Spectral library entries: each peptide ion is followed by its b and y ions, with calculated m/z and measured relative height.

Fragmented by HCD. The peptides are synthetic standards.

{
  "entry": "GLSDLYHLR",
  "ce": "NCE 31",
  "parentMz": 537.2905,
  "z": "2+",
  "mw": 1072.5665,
  "ions": [[171.113,27,"b2"],[175.119,14,"y1"],[258.145,7,"b3"],[288.203,15,"y2"],[294.666,3,"y4(2+)"],[351.208,10,"y5(2+)"],[373.172,11,"b4"],[408.722,10,"y6(2+)"],[425.262,36,"y3"],[452.238,40,"y7(2+)"],[486.256,3,"b5"],[508.780,6,"y8(2+)"],[588.325,62,"y4"],[701.409,38,"y5"],[786.378,2,"b7"],[816.436,31,"y6"],[899.462,2,"b8"],[903.468,100,"y7"]]
}

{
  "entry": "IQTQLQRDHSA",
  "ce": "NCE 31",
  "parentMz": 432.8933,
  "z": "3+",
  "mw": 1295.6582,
  "ions": [[177.087,23,"y2"],[242.150,28,"b2"],[314.146,10,"y3"],[343.198,5,"b3"],[357.170,7,"y6(2+)"],[413.712,12,"y7(2+)"],[429.173,5,"y4"],[477.741,13,"y8(2+)"],[528.265,100,"y9(2+)"],[560.797,4,"b9(2+)"],[585.274,16,"y5"],[592.294,41,"y10(2+)"],[713.333,29,"y6"],[826.417,44,"y7"],[954.475,13,"y8"]]
}

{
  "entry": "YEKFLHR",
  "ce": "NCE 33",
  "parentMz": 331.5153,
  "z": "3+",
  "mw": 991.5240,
  "ions": [[156.593,6,"y2(2+)"],[175.119,100,"y1"],[286.669,4,"y4(2+)"],[312.178,58,"y2"],[350.716,3,"y5(2+)"],[425.262,55,"y3"],[568.277,2,"b4"],[572.330,95,"y4"],[700.425,3,"y5"]]
}

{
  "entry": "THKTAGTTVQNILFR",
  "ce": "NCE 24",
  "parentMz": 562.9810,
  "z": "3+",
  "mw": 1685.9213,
  "ions": [[175.119,12,"y1"],[239.114,19,"b2"],[322.187,23,"y2"],[395.732,22,"y6(2+)"],[399.709,24,"b8(2+)"],[435.271,57,"y3"],[445.266,9,"y7(2+)"],[449.243,38,"b9(2+)"],[468.257,3,"b4"],[513.272,42,"b10(2+)"],[539.294,6,"b5"],[548.355,24,"y4"],[570.294,41,"b11(2+)"],[596.315,2,"b6"],[610.343,5,"y11(2+)"],[626.836,26,"b12(2+)"],[662.398,72,"y5"],[683.378,19,"b13(2+)"],[697.363,10,"b7"],[724.915,15,"y13(2+)"],[790.457,100,"y6"],[798.410,20,"b8"],[889.525,13,"y7"],[897.479,16,"b9"],[990.573,3,"y8"],[1025.537,6,"b10"]]
}

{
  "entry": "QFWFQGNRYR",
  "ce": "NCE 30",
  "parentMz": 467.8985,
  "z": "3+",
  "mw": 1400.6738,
  "ions": [[175.119,5,"y1"],[276.134,3,"b2"],[333.178,15,"y5(2+)"],[338.182,3,"y2"],[397.207,30,"y6(2+)"],[470.741,97,"y7(2+)"],[563.781,100,"y8(2+)"],[637.315,17,"y9(2+)"],[665.348,2,"y5"]]
}

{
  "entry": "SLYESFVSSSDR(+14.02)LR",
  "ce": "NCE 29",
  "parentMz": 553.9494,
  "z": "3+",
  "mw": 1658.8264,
  "ions": [[175.119,2,"y1"],[201.123,11,"b2"],[364.187,1,"b3"],[417.725,2,"y7(2+)"],[458.320,3,"y3"],[467.259,3,"y8(2+)"],[540.793,6,"y9(2+)"],[584.309,33,"y10(2+)"],[648.831,35,"y11(2+)"],[730.362,100,"y12(2+)"],[786.904,1,"y13(2+)"]]
}

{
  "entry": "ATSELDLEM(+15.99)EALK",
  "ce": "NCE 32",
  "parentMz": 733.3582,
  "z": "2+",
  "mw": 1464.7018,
  "ions": [[147.113,27,"y1"],[173.092,50,"b2"],[260.124,6,"b3"],[260.197,18,"y2"],[331.234,22,"y3"],[389.167,30,"b4"],[425.223,5,"y7(2+)"],[460.277,17,"y4"],[502.251,7,"b5"],[539.278,8,"y9(2+)"],[607.312,34,"y5"],[617.278,7,"b6"],[730.362,2,"b7"],[736.355,54,"y6"],[849.439,49,"y7"],[859.404,2,"b8"],[964.466,100,"y8"],[1077.550,54,"y9"],[1206.592,14,"y10"],[1293.624,22,"y11"]]
}

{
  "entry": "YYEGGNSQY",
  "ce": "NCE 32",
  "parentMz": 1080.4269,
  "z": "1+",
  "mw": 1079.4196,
  "ions": [[310.140,44,"y2"],[327.134,100,"b2"],[397.172,22,"y3"],[456.177,53,"b3"],[513.198,15,"b4"],[570.219,22,"b5"],[625.258,14,"y6"],[684.262,29,"b6"],[771.294,42,"b7"],[899.353,8,"b8"]]
}

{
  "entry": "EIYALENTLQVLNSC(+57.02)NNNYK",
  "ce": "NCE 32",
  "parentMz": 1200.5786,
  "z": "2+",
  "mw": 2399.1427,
  "ions": [[147.113,10,"y1"],[243.134,61,"b2"],[310.176,22,"y2"],[406.197,54,"b3"],[424.219,26,"y3"],[477.234,100,"b4"],[538.262,34,"y4"],[590.318,33,"b5"],[652.305,16,"y5"],[719.361,27,"b6"],[812.336,24,"y6"],[833.404,4,"b7"],[899.368,45,"y7"],[934.452,31,"b8"],[1013.411,54,"y8"],[1047.536,12,"b9"],[1126.495,55,"y9"],[1225.563,34,"y10"],[1274.663,9,"b11"],[1353.622,21,"y11"],[1466.706,4,"y12"]]
}

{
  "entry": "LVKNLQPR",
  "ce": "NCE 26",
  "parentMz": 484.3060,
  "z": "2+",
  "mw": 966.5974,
  "ions": [[175.119,1,"y1"],[213.160,12,"b2"],[272.172,10,"y2"],[341.255,2,"b3"],[378.230,100,"y6(2+)"],[400.230,8,"y3"],[427.764,20,"y7(2+)"],[455.298,5,"b4"],[513.314,11,"y4"],[568.382,3,"b5"],[627.357,42,"y5"],[696.440,3,"b6"],[755.452,46,"y6"],[854.521,2,"y7"]]
}

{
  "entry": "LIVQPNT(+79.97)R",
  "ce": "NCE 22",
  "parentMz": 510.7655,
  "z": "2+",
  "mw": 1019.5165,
  "ions": [[175.119,4,"y1"],[227.175,75,"b2"],[326.244,24,"b3"],[348.147,4,"y5(2+)"],[397.681,49,"y6(2+)"],[454.223,7,"y7(2+)"],[454.302,17,"b4"],[567.229,97,"y4"],[695.287,13,"y5"],[794.356,100,"y6"],[907.440,3,"y7"]]
}